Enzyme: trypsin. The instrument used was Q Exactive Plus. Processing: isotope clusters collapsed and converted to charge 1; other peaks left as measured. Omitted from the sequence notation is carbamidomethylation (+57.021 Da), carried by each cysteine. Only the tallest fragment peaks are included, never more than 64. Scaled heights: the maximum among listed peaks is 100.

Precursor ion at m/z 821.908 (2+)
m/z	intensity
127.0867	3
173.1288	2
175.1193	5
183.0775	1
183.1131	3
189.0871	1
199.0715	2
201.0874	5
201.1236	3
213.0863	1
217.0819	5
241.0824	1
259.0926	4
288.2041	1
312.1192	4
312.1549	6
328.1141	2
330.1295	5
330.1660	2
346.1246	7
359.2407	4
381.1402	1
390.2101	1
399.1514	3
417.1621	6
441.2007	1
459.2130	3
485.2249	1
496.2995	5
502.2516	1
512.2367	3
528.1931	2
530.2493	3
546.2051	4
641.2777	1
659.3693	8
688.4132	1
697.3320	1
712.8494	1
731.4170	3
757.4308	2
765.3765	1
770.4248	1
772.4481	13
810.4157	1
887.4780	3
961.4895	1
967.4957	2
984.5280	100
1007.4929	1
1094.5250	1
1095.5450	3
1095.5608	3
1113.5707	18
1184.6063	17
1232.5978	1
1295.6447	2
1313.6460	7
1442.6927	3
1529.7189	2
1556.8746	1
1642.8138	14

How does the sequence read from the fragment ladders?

At charge 2+, a precursor m/z of 821.908 gives a neutral mass of 1641.801 Da.

Beginning at water plus a proton (19.018), read the y ions from the C-terminus:
y1 175.1193: +156.1015 = R
y2 288.2041: +113.0848 = L/I
y3 359.2407: +71.0366 = A
y4 496.2995: +137.0588 = H
y5 659.3693: +163.0698 = Y
y6 772.4481: +113.0788 = L/I
y7 887.4780: +115.0299 = D
y8 984.5280: +97.0500 = P
y9 1113.5707: +129.0427 = E
y10 1184.6063: +71.0356 = A
y11 1313.6460: +129.0397 = E
y12 1442.6927: +129.0467 = E
y13 1529.7189: +87.0262 = S
From the last y ion up to MH+: 113.09 = L/I

We read the b series from the N-terminus, starting from a proton (1.007):
b2 201.1236: +200.1163 = tentatively L/I + S, or T + V, order unknown
b3 330.1660: +129.0424 = E
b4 459.2130: +129.0470 = E
b5 530.2493: +71.0363 = A

The peptide comes out as LSEEAEPDIYHAIR, calculated mass 1641.800 Da. The ladders do not distinguish L from I.

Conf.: 99%
Identified fragments: {"173.13": "a2", "175.12": "y1", "183.08": "int(EA-H2O)", "183.11": "b2-H2O", "189.09": "int(SE-CO)", "199.07": "int(SE-H2O)", "201.09": "int(EA)", "201.12": "b2", "213.09": "int(PD)", "217.08": "int(SE)", "241.08": "int(EE-H2O)", "259.09": "int(EE)", "288.20": "y2", "312.12": "int(EEA-H2O)", "312.15": "b3-H2O", "328.11": "int(SEE-H2O)", "330.13": "int(EEA)", "330.17": "b3", "346.12": "int(SEE)", "359.24": "y3", "417.16": "int(SEEA)", "441.20": "b4-H2O", "459.21": "b4", "496.30": "y4", "502.25": "a5", "512.24": "b5-H2O", "530.25": "b5", "641.28": "b6-H2O", "659.37": "y5", "697.33": "int(PDIYHA)", "712.85": "y12-H2O^2+", "772.45": "y6", "887.48": "y7", "967.50": "y8-NH3", "984.53": "y8", "1095.56": "y9-H2O", "1113.57": "y9", "1184.61": "y10", "1295.64": "y11-H2O", "1313.65": "y11", "1442.69": "y12", "1529.72": "y13", "1642.81": "precursor"}